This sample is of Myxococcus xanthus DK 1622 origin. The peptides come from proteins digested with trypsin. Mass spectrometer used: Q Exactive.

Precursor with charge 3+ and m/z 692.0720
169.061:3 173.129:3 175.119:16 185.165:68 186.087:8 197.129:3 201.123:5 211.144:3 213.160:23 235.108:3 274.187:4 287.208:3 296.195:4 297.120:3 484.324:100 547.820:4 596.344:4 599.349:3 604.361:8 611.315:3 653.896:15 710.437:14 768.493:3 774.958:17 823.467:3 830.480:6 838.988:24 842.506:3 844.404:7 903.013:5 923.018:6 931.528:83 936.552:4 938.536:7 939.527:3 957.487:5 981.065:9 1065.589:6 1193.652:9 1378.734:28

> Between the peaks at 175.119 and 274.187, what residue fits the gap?
A residue mass of 99.068, that of valine (V), matches the observed gap of 99.068.

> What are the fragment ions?
y1 +R 175.119
y2 +V 274.187
y4 +PL 484.324
y5 +D 599.349
y8 +PLE 938.536
y9++ +R 547.820
y10++ +L 604.361
y11++ +V 653.896
y12++ +I 710.437
y13++ +E 774.958
y14++ +Q 838.988
y15++ +Q 903.013
y16++ +G 931.528
y17++ +V 981.065
b2 +LV 213.160
y7-H2O 823.467
y14-NH3++ 830.480
y16-NH3++ 923.018
a2 185.165
int. GQ 186.087
int. PL 211.144

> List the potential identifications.
1) LVGQQEIVLRPLEDPLVR (very high)